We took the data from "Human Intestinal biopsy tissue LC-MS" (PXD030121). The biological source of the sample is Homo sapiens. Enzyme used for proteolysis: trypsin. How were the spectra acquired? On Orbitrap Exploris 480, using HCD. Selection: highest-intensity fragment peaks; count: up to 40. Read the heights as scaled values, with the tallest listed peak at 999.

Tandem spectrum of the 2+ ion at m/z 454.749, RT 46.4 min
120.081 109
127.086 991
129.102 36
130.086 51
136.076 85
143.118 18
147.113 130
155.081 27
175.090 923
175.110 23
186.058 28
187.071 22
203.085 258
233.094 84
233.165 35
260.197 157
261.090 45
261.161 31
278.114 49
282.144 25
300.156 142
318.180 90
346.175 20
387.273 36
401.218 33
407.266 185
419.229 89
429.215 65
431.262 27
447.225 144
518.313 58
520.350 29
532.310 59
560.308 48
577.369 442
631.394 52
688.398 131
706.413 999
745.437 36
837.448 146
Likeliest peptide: AMEGIFIK (firm, 99%)
Modified residues: none | Calculated mass: 907.4837 Da | Share of listed intensity explained: 73% | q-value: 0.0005 | Species: Homo sapiens | Order not shown by the fragments: none
Fragment annotation: y1 147.113, y2 260.197, y3 407.266, y4 520.350, y5 577.369, y6 706.413, y7 837.448, y7²⁺ 419.229, b2 203.085, y1-H2O 129.102, y1-NH3 130.086, y6-H2O 688.398, a2 175.090, internal EG 187.071, internal ME-CO 233.094, internal IF-CO 233.165, internal ME 261.090, internal IF 261.161, internal EGI-H2O 282.144, internal EGI 300.156, internal GIF 318.180, internal GIFI 431.262, internal EGIF 447.225, imm F 120.081